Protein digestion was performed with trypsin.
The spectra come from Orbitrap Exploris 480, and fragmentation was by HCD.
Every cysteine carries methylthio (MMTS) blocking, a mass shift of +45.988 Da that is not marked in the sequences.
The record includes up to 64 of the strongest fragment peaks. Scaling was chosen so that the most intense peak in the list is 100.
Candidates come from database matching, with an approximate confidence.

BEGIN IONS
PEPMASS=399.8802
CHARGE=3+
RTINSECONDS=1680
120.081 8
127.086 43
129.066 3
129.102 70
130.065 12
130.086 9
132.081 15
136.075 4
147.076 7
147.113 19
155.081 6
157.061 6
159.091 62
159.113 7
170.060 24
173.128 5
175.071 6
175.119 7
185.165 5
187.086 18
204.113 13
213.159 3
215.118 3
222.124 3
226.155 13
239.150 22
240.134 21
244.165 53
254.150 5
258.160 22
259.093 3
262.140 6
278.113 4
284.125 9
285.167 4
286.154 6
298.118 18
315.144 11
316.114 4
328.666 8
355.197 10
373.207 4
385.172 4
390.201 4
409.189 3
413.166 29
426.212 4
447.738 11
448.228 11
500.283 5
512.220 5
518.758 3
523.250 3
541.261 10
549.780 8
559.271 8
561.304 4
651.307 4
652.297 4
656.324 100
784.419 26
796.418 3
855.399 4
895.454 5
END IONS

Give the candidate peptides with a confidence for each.
VWQKPGEEPK (99%)

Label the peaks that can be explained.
{"y6": 656.324, "y1-H2O": 129.102, "W immonium": 159.091, "y2": 244.165, "internal PG-CO": 127.086, "internal PGEE": 413.166, "y7": 784.419, "a2": 258.160, "y1": 147.113, "y2-H2O": 226.155, "y8-H2O(2+)": 447.738, "internal WQ": 315.144, "y8-NH3(2+)": 448.228, "y5-H2O": 541.261, "y3-H2O": 355.197, "y1-NH3": 130.086, "internal PGE": 284.125, "y5": 559.271, "y9(2+)": 549.780, "y6(2+)": 328.666, "internal PG": 155.081, "b2": 286.154, "y8-NH3": 895.454, "y3": 373.207, "internal GEE": 316.114, "internal EE": 259.093}

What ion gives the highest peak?
At m/z 656.324 the ion is y6, which denotes the last 6 residues (PGEEPK), charge 1+.

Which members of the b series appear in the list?
b2.

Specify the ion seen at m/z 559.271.
The peak at m/z 559.271 belongs to y5, i.e. the last 5 residues (GEEPK), charge 1+.

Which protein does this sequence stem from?
Cysteine proteinase inhibitor (AXG93_3292s1030, A0A176VSA1), residues 78 to 87.